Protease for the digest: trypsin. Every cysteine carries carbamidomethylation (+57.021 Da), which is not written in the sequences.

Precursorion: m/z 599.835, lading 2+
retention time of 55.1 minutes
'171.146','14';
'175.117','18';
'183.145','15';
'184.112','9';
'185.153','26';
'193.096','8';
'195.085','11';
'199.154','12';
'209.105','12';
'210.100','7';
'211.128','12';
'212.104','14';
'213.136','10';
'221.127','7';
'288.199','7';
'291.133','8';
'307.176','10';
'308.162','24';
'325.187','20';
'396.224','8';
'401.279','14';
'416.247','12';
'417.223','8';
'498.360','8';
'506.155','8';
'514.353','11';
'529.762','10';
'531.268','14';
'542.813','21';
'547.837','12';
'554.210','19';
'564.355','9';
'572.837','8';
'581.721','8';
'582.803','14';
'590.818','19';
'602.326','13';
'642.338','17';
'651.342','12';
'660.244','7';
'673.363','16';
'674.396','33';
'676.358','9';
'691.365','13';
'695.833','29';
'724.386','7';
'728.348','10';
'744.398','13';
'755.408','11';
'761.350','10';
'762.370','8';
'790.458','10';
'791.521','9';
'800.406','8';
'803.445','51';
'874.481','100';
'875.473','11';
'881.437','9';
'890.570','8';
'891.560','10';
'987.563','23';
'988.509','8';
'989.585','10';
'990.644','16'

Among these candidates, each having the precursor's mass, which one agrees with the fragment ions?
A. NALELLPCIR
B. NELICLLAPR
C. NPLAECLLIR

Which one? C, NPLAECLLIR.

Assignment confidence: secure
Assigned peaks: y1+ at 175.12, b2+ at 212.10, y2+ at 288.20, b3-H2O+ at 307.18, b3-NH3+ at 308.16, b3+ at 325.19, b4+ at 396.22, y9++ at 542.81, y5+ at 674.40, y6+ at 803.45, y7+ at 874.48, y8+ at 987.56